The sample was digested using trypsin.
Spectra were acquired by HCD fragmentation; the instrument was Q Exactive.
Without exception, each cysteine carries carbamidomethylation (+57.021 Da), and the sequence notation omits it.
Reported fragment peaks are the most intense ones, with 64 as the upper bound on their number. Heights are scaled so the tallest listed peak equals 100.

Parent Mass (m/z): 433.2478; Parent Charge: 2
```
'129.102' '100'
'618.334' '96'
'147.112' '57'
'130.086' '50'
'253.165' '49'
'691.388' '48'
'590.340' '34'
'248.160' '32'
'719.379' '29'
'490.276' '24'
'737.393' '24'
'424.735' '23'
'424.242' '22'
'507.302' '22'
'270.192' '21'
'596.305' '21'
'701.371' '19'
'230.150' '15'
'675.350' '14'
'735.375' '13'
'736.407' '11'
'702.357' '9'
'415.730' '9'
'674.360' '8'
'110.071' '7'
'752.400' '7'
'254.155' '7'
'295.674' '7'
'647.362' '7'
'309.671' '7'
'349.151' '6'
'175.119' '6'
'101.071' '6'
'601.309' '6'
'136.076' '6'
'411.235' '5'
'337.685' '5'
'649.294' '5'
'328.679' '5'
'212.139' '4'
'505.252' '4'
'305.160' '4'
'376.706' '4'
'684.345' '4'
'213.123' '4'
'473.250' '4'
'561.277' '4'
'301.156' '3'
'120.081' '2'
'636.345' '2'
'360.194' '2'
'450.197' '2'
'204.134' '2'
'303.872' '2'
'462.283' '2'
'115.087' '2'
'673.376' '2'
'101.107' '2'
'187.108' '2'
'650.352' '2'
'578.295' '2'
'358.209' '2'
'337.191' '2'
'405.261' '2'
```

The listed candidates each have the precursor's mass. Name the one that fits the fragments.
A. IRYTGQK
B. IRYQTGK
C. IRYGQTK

Answer: C, IRYGQTK.

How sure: good
Peak labels:
147.112  y1 +K
248.160  y2 +T
596.305  y5 +YGQ
752.400  y6 +R
376.706  y6²⁺
270.192  b2 +IR
490.276  b4 +YG
618.334  b5 +Q
309.671  b5²⁺
719.379  b6 +T
360.194  b6²⁺
129.102  y1-H2O
130.086  y1-NH3
230.150  y2-H2O
358.209  y3-H2O
578.295  y5-H2O
735.375  y6-NH3
253.165  b2-NH3
473.250  b4-NH3
601.309  b5-NH3
301.156  b5-NH3²⁺
701.371  b6-H2O
702.357  b6-NH3
405.261  a3
462.283  a4
590.340  a5
691.388  a6
424.242  precursor-H2O²⁺
424.735  precursor-NH3²⁺
349.151  internal-YGQ
450.197  internal-YGQT
505.252  internal-RYGQ
101.071  immonium Q
101.107  immonium K
136.076  immonium Y